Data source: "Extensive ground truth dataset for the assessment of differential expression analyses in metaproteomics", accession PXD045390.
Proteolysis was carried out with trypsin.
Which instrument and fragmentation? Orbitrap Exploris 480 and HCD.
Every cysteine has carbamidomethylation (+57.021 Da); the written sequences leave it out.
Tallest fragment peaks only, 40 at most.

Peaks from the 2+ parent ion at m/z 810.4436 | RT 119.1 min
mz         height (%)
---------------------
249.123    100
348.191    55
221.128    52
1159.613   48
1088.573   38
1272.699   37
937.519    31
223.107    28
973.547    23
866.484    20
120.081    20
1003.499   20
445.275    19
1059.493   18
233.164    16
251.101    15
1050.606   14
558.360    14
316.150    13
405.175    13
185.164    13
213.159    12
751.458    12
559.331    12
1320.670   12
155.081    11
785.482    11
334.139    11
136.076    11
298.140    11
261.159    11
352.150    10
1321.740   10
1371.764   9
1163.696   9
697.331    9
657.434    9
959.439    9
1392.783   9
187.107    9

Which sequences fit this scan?
* TFVLADGMQVLGAGLK - confident, 99%

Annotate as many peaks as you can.
249.12	b2
348.19	b3
221.13	a2
1159.61	y12
1088.57	y11
1272.70	y13
973.55	y10
120.08	imm(F)
445.28	y5
558.36	y6
185.16	int VL-CO
213.16	int VL
785.48	y8
1371.76	y14
657.43	y7

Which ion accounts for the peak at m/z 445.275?
The ion y5 accounts for m/z 445.275: the last 5 residues (GAGLK), charge 1+.